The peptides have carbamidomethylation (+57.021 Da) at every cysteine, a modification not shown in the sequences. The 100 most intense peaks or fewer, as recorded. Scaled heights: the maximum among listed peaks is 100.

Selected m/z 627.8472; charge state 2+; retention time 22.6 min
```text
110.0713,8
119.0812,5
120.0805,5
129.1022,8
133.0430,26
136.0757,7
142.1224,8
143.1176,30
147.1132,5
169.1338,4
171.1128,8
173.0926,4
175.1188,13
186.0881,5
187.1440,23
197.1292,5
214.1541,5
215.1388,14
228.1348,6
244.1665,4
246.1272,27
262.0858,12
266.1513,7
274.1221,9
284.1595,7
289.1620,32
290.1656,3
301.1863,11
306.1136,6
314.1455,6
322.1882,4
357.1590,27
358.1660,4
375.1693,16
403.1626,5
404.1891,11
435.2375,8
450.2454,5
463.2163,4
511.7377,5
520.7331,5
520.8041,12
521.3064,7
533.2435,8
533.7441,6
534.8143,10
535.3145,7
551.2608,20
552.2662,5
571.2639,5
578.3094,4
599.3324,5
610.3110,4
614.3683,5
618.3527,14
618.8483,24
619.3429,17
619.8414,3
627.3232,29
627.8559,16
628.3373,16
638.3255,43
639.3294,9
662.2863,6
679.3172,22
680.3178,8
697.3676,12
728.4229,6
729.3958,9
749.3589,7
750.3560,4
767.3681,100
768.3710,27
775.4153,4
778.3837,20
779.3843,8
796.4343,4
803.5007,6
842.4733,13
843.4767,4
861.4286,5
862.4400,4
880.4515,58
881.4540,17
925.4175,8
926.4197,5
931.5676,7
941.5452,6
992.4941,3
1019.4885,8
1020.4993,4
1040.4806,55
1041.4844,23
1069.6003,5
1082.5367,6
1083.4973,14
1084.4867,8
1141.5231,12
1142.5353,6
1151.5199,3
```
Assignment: GQQVLDTGAPIR
Estimated confidence: 90%
Competing matches: none
Modifications: none | Mass error: +5.6 ppm | Intensity explained: 8% | Bond coverage: 7 of 11 | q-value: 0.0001 | Measured neutral mass: 1253.680 Da | Order not fixed by the main ion series: T7-I11
Labelled peaks:
* 175.1188 = y1+
* 614.3683 = y6+
* 729.3958 = y7+
* 842.4733 = y8+
* 941.5452 = y9+
* 1069.6003 = y10+
* 599.3324 = y11++
* 186.0881 = b2+
* 314.1455 = b3+
* 618.8483 = prec-H2O++
* 843.4767 = y8+ 13C
Likely also present: LTCIESTQFR (2+), giving b2+ 215.1388, y2+ 322.1882, b3+ 375.1693, y3+ 450.2454, y5+ 638.3255, y6+ 767.3681, y7+ 880.4515, y8+ 1040.4806

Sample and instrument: The sample was sourced from Scophthalmus maximus. Conditions of this sample: material: liver lipid droplets; time: 48 hours post-injection; treatment: PBS injection (control). Protease used: trypsin. MS2 spectra: HCD, acquired on Q Exactive HF.